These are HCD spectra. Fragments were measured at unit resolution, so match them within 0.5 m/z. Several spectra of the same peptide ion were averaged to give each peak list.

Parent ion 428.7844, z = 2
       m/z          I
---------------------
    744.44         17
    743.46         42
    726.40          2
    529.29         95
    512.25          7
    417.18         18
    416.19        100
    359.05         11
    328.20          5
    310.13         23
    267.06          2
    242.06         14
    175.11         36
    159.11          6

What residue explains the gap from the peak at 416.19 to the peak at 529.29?
It works out to 113.10, which fits leucine or isoleucine (L/I) (residue mass 113.08).

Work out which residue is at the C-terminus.
R, arginine.

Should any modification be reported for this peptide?
No, none to report.

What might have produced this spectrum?
LTLLGALR (0.99)

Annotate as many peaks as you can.
175.11 y1, 359.05 y3, 416.19 y4, 529.29 y5, 743.46 y7, 328.20 b3, 512.25 y5-NH3, 726.40 y7-NH3, 310.13 b3-H2O, 417.18 y4 M+1, 744.44 y7 M+1